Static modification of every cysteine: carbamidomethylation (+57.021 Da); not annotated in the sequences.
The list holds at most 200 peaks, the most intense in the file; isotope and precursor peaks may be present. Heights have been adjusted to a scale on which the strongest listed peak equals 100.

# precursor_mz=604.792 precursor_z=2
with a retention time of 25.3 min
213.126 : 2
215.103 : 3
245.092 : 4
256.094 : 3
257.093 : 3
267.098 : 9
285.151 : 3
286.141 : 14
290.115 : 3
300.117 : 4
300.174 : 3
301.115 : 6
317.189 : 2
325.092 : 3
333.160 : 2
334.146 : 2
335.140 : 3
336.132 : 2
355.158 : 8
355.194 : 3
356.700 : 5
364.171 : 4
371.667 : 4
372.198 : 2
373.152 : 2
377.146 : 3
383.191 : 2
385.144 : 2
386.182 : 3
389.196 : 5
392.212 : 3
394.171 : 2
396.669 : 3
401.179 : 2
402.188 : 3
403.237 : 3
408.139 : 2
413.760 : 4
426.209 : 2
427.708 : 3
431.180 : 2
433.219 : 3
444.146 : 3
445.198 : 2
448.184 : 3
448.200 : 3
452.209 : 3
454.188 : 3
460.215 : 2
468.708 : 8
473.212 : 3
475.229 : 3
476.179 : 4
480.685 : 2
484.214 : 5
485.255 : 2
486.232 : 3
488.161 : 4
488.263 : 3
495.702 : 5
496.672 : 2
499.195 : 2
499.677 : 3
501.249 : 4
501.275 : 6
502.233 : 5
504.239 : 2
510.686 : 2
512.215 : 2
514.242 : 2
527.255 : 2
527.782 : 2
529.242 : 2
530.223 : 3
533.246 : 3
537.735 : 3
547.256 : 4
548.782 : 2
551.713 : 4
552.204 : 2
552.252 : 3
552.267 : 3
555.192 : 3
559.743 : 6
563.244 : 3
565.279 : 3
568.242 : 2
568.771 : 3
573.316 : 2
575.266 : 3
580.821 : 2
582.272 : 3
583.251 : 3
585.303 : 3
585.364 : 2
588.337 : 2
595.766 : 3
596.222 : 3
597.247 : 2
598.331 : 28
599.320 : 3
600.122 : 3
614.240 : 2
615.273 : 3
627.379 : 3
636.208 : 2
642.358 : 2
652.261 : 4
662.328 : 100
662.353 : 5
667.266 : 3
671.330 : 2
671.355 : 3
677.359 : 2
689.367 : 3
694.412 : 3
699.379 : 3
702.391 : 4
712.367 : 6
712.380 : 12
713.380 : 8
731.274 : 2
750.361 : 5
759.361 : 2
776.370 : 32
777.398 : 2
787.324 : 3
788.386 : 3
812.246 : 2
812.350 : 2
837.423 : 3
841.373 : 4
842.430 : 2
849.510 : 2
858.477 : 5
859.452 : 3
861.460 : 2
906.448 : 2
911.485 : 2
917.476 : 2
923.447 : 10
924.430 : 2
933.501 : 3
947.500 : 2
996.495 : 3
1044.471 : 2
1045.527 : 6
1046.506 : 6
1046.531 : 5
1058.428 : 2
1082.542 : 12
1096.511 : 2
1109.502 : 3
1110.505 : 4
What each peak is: y(3) 317.189; y(5) 565.279; y(6) 662.328; y(7) 776.370; y(8) 923.447; y(10) 1109.502; b(2) 215.103; b(3) 286.141; b(5) 547.256; y(6)-CH4SO 598.331; y(7)-CH4SO 712.380; y(7)-NH3 759.361; b(5)-H2O 529.242; b(5)-NH3 530.223; int. AFN 333.160; int. DAFN 448.184; y(7)-CH4SO isotope 713.380; y(10) isotope 1110.505
Top candidate: VDAFNPM(ox)TAAR
Certainty: 99%
Lower-ranked matches: none
Mods: oxidation on M7
Monoisotopic mass: 1207.5656 Da
Intensity explained: 36%
Cleavages seen: 7 of 10
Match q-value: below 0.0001
Protein: Aminopeptidase N (pepN, P37893)
Position in protein: 808-818
Protein's organism: Caulobacter vibrioides
Stretches of unproven order: M7-T8, A9-R11

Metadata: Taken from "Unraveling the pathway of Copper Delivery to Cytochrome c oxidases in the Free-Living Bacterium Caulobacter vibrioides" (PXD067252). Organism: Caulobacter vibrioides NA1000. Recorded for this sample: strain: NA1000; material: whole cells. Digestion of the proteins employed trypsin. Which instrument? timsTOF Pro.